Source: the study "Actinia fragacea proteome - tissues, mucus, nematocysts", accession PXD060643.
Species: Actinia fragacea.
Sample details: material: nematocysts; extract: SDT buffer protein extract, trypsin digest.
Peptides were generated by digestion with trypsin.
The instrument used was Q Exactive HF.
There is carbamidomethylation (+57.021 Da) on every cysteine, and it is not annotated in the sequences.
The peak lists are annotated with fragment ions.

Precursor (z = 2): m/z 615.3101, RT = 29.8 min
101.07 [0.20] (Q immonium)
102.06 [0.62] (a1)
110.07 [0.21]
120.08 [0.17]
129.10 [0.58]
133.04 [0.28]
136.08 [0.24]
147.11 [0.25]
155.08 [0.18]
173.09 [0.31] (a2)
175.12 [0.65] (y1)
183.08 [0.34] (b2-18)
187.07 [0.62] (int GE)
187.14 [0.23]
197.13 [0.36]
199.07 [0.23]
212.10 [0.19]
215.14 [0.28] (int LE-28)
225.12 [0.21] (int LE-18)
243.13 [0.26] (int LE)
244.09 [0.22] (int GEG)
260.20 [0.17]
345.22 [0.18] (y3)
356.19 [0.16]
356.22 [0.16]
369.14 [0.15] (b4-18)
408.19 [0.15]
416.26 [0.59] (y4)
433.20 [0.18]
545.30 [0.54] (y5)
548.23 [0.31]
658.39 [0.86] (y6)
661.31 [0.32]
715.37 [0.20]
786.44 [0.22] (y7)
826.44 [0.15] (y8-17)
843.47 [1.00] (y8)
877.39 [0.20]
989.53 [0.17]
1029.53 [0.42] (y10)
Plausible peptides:
- EAGEGQLEAAVR, 99%
Modifications: none | Molecular formula: C50H84N16O20 | Mass error: +0.7 ppm | Intensity explained: 61% | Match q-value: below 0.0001 | Protein: Filamin-A-like (LOC116303125, A0A6P8IN39) | Protein positions: 768-779